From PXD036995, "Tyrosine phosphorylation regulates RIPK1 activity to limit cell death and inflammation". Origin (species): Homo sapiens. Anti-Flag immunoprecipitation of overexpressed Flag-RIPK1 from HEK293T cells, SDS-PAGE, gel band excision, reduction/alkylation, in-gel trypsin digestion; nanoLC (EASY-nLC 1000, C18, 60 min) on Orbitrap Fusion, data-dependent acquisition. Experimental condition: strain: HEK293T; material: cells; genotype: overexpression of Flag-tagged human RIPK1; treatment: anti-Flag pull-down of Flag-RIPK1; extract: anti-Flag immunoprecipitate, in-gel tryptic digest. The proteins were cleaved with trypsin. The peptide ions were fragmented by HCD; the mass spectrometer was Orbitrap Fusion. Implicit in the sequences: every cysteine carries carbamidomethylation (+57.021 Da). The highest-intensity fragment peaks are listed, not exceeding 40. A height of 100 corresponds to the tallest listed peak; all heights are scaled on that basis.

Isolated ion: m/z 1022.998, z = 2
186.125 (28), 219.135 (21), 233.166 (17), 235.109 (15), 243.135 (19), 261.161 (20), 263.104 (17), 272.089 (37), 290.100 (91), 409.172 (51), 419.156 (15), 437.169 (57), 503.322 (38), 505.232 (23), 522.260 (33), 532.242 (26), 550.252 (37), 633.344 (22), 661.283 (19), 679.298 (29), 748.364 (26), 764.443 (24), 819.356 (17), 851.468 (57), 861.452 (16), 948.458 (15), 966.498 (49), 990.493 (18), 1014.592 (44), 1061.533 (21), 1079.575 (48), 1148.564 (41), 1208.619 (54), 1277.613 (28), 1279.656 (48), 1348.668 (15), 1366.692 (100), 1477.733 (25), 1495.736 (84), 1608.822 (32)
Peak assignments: 186.125 = int GK, 219.135 = y2+, 233.166 = int FL-CO, 235.109 = int DF-CO, 243.135 = int LE, 261.161 = int FL, 263.104 = int DF, 272.089 = b3-H2O+, 290.100 = b3+, 409.172 = a4+, 419.156 = b4-H2O+, 437.169 = b4+, 503.322 = y5+, 505.232 = int DFLE, 522.260 = a5+, 532.242 = b5-H2O+, 550.252 = b5+, 661.283 = b6-H2O+, 679.298 = b6+, 748.364 = y15++, 764.443 = y8+, 819.356 = b8-H2O+, 851.468 = y9+, 966.498 = y10+, 1079.575 = y11+, 1208.619 = y12+, 1279.656 = y13+, 1348.668 = y14-H2O+, 1366.692 = y14+, 1477.733 = y15-H2O+, 1495.736 = y15+, 1608.822 = y16+
Candidates, best first:
- SSDFLESAELDSGGFGKVSL - 99%
Chemical formula: C89H137N21O34
Intensity explained: 85%
Source protein: Receptor-interacting serine/threonine-protein kinase 1 (RIPK1, Q13546)
Stretches of unproven order: S1-D3, G13-F15, G16-V18, S19-L20